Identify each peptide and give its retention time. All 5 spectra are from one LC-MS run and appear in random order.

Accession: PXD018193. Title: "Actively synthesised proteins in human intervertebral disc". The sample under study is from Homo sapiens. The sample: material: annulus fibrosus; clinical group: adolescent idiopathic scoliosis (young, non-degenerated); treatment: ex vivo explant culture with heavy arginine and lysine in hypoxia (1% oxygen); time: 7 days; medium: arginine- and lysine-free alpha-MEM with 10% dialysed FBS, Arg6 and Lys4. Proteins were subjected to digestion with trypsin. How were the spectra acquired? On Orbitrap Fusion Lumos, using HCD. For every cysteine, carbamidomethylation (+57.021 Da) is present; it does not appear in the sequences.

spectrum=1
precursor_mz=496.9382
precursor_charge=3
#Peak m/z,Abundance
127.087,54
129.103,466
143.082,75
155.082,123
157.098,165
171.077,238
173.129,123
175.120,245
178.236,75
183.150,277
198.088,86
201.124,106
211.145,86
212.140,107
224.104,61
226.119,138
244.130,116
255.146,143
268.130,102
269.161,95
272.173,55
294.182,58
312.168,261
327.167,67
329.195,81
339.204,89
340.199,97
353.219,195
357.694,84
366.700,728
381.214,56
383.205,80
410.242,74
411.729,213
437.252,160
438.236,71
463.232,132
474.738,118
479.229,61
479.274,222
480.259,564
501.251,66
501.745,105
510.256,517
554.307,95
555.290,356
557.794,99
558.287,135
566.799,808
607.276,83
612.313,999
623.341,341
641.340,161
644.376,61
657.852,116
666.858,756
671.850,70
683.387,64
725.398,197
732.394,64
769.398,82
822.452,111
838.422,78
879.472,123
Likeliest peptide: (+43.01)-LSIIATDHTYRR
Certainty: 0.85
Lower-ranked matches: another sequence or form (prob. 0.15)
Labelled peaks:
129.103 a1
157.098 b1
173.129 int. SI-CO
175.120 y1
201.124 int. SI
226.119 b2-H2O
244.130 b2
339.204 b3-H2O
357.694 y5-H2O^2+
366.700 y5^2+
474.738 y7^2+
501.251 y8-H2O^2+
501.745 y8-NH3^2+
510.256 y8^2+
557.794 y9-H2O^2+
558.287 y9-NH3^2+
566.799 y9^2+
623.341 y10^2+
657.852 b11^2+
666.858 y11^2+
732.394 y5
Recorded at 61.6 min

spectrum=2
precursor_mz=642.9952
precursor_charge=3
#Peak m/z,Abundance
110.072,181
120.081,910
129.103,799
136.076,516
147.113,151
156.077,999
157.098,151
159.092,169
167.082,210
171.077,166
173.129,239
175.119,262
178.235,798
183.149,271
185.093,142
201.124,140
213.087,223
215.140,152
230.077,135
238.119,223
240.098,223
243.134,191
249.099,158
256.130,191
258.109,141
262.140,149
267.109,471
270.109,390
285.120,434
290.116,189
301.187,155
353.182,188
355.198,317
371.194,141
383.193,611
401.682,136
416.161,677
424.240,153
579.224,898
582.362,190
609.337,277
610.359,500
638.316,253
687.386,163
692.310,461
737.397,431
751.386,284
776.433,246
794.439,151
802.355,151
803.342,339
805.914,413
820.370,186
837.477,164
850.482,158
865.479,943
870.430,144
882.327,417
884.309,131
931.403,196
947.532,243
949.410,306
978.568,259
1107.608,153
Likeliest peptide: KVPDGLPSALEQLYMEH
Certainty: 0.99
Lower-ranked matches: none
Labelled peaks:
110.072 Imm-H
136.076 Imm-Y
156.077 y1
157.098 int. PS-CO
167.082 int. PS-H2O
185.093 int. PS
213.087 int. PD
215.140 int. LE-CO
238.119 int. PSA-H2O
240.098 int. EQ-H2O
243.134 int. LE
256.130 int. PSA
258.109 int. EQ
267.109 y2-H2O
270.109 int. PDG
285.120 y2
290.116 y4^2+
353.182 int. LEQ-H2O
355.198 int. GLPS
371.194 int. LEQ
383.193 int. PDGL
401.682 y6-H2O^2+
416.161 y3
424.240 b9-H2O^2+
579.224 y4
582.362 a6
609.337 b12-H2O^2+
610.359 b6
692.310 y5
776.433 b8-H2O
794.439 b8
802.355 y6-H2O
803.342 y6-NH3
820.370 y6
865.479 b9
931.403 y7-H2O
949.410 y7
978.568 b10
1107.608 b11
Recorded at 116.2 min

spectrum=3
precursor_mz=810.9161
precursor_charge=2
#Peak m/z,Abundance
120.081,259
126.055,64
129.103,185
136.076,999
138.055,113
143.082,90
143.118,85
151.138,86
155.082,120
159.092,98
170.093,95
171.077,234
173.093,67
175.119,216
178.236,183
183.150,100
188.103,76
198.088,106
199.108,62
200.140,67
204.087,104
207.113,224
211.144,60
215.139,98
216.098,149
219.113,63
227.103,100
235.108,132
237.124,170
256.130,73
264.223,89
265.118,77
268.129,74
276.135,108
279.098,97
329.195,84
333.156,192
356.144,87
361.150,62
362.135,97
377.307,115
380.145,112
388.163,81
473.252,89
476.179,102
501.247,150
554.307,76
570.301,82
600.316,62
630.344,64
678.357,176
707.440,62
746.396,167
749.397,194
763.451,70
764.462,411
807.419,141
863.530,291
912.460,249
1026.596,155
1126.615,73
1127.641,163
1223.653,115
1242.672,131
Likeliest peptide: GGTYDTYVGSGWLIK(+4.03)
Certainty: 0.99
Lower-ranked matches: none
Labelled peaks:
136.076 Imm-Y
151.138 y1
159.092 Imm-W
188.103 a3
198.088 b3-H2O
216.098 b3
264.223 y2
361.150 b4-H2O
362.135 int. TYD-H2O
377.307 y3
380.145 int. TYD
388.163 int. GSGW
476.179 b5-H2O
707.440 y6
764.462 y7
863.530 y8
1026.596 y9
1127.641 y10
1242.672 y11
Recorded at 105.1 min

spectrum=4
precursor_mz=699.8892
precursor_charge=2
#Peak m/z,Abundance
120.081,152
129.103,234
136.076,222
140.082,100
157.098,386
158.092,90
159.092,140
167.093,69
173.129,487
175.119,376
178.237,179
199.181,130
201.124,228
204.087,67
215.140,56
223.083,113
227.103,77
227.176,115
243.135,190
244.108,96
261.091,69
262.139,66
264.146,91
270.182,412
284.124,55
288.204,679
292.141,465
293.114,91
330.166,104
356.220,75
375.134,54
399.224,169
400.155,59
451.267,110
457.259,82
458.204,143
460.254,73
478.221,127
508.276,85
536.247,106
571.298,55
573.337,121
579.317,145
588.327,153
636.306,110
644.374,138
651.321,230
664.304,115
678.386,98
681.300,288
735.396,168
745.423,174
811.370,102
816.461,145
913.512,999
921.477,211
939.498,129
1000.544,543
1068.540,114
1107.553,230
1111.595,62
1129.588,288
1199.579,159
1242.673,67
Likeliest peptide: (+43.01)-LLESPATALGDIR
Certainty: 0.85
Lower-ranked matches: another sequence or form (prob. 0.15)
Labelled peaks:
129.103 a1
157.098 b1
158.092 y1-NH3
175.119 y1
215.140 int. LE-CO
243.135 int. LE
270.182 b2
288.204 y2
330.166 int. LES
399.224 b3
457.259 y9^2+
460.254 y4
573.337 y5
644.374 y6
745.423 y7
816.461 y8
913.512 y9
1000.544 y10
1129.588 y11
1242.673 y12
Recorded at 137.6 min

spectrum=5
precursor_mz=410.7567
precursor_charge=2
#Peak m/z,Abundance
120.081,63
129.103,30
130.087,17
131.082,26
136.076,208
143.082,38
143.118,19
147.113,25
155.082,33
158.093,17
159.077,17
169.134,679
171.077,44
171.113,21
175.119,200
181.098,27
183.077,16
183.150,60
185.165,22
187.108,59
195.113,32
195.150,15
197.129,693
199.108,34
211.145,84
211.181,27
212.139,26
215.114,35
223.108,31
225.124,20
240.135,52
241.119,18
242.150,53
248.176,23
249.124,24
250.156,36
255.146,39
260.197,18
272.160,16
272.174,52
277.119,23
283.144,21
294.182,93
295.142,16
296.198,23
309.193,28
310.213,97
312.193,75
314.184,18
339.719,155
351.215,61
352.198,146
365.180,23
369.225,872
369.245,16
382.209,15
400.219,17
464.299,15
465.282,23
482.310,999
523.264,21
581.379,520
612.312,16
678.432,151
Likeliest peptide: (+43.01)-VPVIPPR
Certainty: 0.90
Lower-ranked matches: none
Labelled peaks:
143.082 b1
158.093 y1-NH3
169.134 int. PV-CO
175.119 y1
183.150 int. IP-CO
195.113 int. PP
197.129 int. PV
211.145 int. IP
212.139 a2
240.135 b2
255.146 y2-NH3
272.174 y2
310.213 int. PVI
339.719 y6^2+
351.215 y3-H2O
352.198 y3-NH3
369.225 y3
464.299 y4-H2O
465.282 y4-NH3
482.310 y4
581.379 y5
678.432 y6
Recorded at 67.1 min